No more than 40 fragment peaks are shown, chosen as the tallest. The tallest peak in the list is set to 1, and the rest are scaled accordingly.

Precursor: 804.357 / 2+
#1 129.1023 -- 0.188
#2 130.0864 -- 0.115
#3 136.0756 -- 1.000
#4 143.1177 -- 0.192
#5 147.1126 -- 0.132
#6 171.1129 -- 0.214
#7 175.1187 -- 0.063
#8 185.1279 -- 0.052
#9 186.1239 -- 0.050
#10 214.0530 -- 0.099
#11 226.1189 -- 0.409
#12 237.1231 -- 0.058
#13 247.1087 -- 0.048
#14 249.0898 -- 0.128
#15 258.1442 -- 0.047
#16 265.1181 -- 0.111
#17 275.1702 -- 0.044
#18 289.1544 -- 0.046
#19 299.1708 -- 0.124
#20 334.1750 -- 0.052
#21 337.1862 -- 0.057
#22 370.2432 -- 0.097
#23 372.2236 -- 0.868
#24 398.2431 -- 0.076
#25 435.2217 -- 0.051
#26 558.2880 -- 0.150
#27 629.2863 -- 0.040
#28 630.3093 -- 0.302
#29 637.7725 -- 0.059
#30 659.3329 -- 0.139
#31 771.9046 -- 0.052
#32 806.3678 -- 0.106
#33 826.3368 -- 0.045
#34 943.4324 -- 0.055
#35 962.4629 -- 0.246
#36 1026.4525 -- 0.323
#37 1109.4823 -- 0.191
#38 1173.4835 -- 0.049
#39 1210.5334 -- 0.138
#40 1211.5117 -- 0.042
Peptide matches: {"VAYTM(ox)GYM(ox)TGEPQK": "very strong, 99%"}
PTMs: oxidation on M5 and oxidation on M8
Formula: C69H106N16O24S2
Calculated mass: 1606.7007 Da
Share of listed intensity explained: 77%
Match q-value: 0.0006
Neutral mass: 1606.699 Da
Order taken from the database: V1-A2, G6-Y7, G10-E11
Matched peaks:
#1 129.1023 -- 0.188 <y1-H2O>
#2 130.0864 -- 0.115 <y1-NH3>
#3 136.0756 -- 1.000 <Imm-Y>
#4 143.1177 -- 0.192 <a2>
#5 147.1126 -- 0.132 <y1>
#6 171.1129 -- 0.214 <b2>
#7 175.1187 -- 0.063 <unknown>
#8 185.1279 -- 0.052 <unknown>
#9 186.1239 -- 0.050 <unknown>
#10 214.0530 -- 0.099 <unknown>
#11 226.1189 -- 0.409 <int. PQ>
#12 237.1231 -- 0.058 <int. YT-CO>
#13 247.1087 -- 0.048 <int. YT-H2O>
#14 249.0898 -- 0.128 <int. TM(ox)>
#15 258.1442 -- 0.047 <y2-NH3>
#16 265.1181 -- 0.111 <int. YT>
#17 275.1702 -- 0.044 <y2>
#18 289.1544 -- 0.046 <unknown>
#19 299.1708 -- 0.124 <unknown>
#20 334.1750 -- 0.052 <b3>
#21 337.1862 -- 0.057 <unknown>
#22 370.2432 -- 0.097 <unknown>
#23 372.2236 -- 0.868 <y3>
#24 398.2431 -- 0.076 <unknown>
#25 435.2217 -- 0.051 <b4>
#26 558.2880 -- 0.150 <y5>
#27 629.2863 -- 0.040 <unknown>
#28 630.3093 -- 0.302 <unknown>
#29 637.7725 -- 0.059 <y11(2+)>
#30 659.3329 -- 0.139 <y6>
#31 771.9046 -- 0.052 <unknown>
#32 806.3678 -- 0.106 <y7>
#33 826.3368 -- 0.045 <unknown>
#34 943.4324 -- 0.055 <unknown>
#35 962.4629 -- 0.246 <unknown>
#36 1026.4525 -- 0.323 <y9>
#37 1109.4823 -- 0.191 <y10-CH4SO>
#38 1173.4835 -- 0.049 <y10>
#39 1210.5334 -- 0.138 <y11-CH4SO>
#40 1211.5117 -- 0.042 <unknown>

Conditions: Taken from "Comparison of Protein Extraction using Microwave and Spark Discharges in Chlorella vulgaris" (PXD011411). The sample was taken from Chlorella vulgaris. Recorded for this sample: material: whole cells; treatment: spark discharge; extract: pellet; time: directly processed. Proteins were digested with trypsin. Instrument: Q Exactive; fragmentation: HCD.